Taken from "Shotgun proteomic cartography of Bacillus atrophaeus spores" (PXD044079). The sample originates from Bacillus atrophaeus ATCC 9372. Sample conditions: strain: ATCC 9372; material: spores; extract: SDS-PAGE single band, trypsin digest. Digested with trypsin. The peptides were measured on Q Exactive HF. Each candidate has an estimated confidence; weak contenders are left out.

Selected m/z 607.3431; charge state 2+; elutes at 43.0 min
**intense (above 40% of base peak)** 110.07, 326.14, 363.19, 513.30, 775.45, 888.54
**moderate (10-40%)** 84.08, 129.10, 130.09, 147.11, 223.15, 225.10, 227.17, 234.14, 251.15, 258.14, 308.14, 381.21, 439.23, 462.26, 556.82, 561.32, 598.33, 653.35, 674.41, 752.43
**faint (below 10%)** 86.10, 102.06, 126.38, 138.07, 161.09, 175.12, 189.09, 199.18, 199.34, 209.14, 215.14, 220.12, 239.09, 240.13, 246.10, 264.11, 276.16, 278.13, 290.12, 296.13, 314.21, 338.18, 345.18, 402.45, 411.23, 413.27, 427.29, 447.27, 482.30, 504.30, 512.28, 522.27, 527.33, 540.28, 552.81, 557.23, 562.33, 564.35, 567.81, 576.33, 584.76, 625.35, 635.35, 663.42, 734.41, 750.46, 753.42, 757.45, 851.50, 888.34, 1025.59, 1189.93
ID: TSHITIVVSEK (confidence 0.99)
Molecular formula: C53H92N14O18
Monoisotopic mass: 1212.6714 Da
Precursor mass error: +0.2 ppm
Intensity explained: 83%
Backbone bonds with an ion: 10 of 10
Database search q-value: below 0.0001
Protein: Large ribosomal subunit protein uL22 (rplV, A0ABM5M3M4)
Protein positions: 100-110
Protein's organism: Bacillus atrophaeus
Stretches of unproven order: none
Assigned peaks: 147.11 is y1, 276.16 is y2, 363.19 is y3, 462.26 is y4, 561.32 is y5, 674.41 is y6, 775.45 is y7, 888.54 is y8, 1025.59 is y9, 513.30 is y9^2, 556.82 is y10^2, 189.09 is b2, 326.14 is b3, 439.23 is b4, 540.28 is b5, 653.35 is b6, 752.43 is b7, 851.50 is b8, 129.10 is y1-H2O, 130.09 is y1-NH3, 258.14 is y2-H2O, 345.18 is y3-H2O, 757.45 is y7-H2O, 504.30 is y9-H2O^2, 308.14 is b3-H2O, 522.27 is b5-H2O, 635.35 is b6-H2O, 734.41 is b7-H2O, 161.09 is a2, 411.23 is a4, 512.28 is a5, 598.33 is p-H2O^2, 215.14 is internal IT, 223.15 is internal HI-CO, 225.10 is internal SH, 251.15 is internal HI, 314.21 is internal TIV, 338.18 is internal SHI, 413.27 is internal TIVV, 427.29 is internal ITIV, 84.08 is K-NH3 immonium, 86.10 is L/I immonium, 102.06 is E immonium, 110.07 is H immonium